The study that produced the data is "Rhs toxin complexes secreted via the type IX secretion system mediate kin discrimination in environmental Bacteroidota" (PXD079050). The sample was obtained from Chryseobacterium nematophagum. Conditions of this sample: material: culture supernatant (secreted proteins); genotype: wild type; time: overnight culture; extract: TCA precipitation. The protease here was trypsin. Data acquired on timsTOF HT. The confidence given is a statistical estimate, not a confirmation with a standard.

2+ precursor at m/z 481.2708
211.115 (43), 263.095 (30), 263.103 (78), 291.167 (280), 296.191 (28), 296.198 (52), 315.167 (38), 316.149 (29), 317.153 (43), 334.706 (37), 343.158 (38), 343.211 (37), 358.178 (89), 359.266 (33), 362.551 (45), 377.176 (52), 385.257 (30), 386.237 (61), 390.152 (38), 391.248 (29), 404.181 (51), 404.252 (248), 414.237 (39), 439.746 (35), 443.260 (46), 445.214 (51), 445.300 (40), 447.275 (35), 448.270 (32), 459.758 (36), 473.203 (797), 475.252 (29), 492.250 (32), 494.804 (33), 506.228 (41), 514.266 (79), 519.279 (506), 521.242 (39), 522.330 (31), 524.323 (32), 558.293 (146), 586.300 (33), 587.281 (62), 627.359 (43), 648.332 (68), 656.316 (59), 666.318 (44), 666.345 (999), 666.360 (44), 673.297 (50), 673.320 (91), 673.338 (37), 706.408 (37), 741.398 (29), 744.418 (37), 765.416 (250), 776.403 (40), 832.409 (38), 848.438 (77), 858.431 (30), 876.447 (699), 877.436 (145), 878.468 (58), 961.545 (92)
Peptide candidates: {"LT[Dehydrated]VFDISGK": "90%"}
Chemical formula: C45H72N10O13
Monoisotopic mass: 960.5280 Da
Bond coverage: 5 of 8
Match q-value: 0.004
From protein: T9SS C-terminal target domain-containing protein (D1632_00030, A0A3M7LGI3)
Protein positions: 331-339
Residues the ladder does not order: L1-T2, S7-K9
Matched peaks:
- 291.167: y3+
- 404.252: y4+
- 519.279: y5+
- 666.345: y6+
- 765.416: y7+
- 296.198: b3+
- 443.260: b4+
- 558.293: b5+
- 386.237: y4-H2O+
- 648.332: y6-H2O+
- 263.103: int. FD
- 316.149: int. DIS